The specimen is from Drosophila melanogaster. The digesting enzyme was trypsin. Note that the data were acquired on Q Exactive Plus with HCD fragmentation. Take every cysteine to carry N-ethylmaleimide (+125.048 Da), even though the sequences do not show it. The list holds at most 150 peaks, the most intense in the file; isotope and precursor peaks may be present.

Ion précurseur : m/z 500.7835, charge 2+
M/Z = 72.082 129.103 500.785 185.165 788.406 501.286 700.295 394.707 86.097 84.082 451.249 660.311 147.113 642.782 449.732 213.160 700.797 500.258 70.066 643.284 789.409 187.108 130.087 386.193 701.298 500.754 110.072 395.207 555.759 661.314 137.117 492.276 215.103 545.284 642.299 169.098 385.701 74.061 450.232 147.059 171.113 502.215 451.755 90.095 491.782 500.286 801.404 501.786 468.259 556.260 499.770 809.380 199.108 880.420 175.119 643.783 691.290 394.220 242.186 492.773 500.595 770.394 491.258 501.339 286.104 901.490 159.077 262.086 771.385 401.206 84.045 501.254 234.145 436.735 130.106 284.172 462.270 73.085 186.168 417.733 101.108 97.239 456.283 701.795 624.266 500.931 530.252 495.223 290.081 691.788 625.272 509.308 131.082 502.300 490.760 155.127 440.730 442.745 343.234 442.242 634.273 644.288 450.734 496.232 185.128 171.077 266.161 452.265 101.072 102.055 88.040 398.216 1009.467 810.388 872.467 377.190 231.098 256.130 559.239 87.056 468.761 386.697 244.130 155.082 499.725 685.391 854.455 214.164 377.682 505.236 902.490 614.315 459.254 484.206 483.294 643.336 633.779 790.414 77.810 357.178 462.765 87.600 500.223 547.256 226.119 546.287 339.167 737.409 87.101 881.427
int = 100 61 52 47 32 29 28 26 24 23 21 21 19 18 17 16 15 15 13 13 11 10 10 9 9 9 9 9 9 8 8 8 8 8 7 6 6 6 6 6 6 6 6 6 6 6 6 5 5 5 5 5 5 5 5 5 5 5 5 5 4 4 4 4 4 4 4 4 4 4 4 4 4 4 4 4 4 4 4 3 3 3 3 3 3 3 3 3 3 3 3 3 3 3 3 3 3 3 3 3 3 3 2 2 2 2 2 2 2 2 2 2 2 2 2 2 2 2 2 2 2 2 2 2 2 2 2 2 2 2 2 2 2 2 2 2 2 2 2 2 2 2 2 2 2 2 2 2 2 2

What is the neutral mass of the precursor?
M = (m/z − 1.00728) × 2 = 999.552 Da.

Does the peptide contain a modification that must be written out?
Nope.

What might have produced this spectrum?
  VLKDFNHK (99%)

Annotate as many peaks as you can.
147.11 [y1], 284.17 [y2], 398.22 [y3], 545.28 [y4], 660.31 [y5], 788.41 [y6], 394.71 [y6++], 901.49 [y7], 451.25 [y7++], 213.16 [b2], 456.28 [b4], 854.46 [b7], 129.10 [y1-H2O], 130.09 [y1-NH3], 266.16 [y2-H2O], 642.30 [y5-H2O], 770.39 [y6-H2O], 771.39 [y6-NH3], 385.70 [y6-H2O++], 386.19 [y6-NH3++], 442.24 [y7-H2O++], 185.17 [a2], 491.78 [parent-H2O++], 500.79 [parent++], 242.19 [internal LK], 244.13 [internal KD], 72.08 [imm V], 84.08 [imm K-NH3], 86.10 [imm L/I], 87.06 [imm N], 88.04 [imm D], 101.11 [imm K], 110.07 [imm H], 73.09 [imm V M+1], 87.10 [imm L/I M+1], 130.11 [y1-H2O M+1], 186.17 [a2 M+1], 214.16 [b2 M+1], 386.70 [y6-NH3++ M+1], 395.21 [y6++ M+1], 442.75 [y7-H2O++ M+1], 451.76 [y7++ M+1], 501.29 [parent++ M+1], 501.79 [parent++ M+2], 546.29 [y4 M+1], 661.31 [y5 M+1], 789.41 [y6 M+1], 790.41 [y6 M+2], 902.49 [y7 M+1]

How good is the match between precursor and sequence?
Calculated m/z: 500.7824; error: +2.3 ppm.

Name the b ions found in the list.
b2, b4 and b7.

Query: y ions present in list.
y1, y2, y3, y4, y5, y6 and y7.

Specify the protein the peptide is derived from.
non-specific serine/threonine protein kinase (Pak3, A0A0B4KGS4), residues 341 to 348.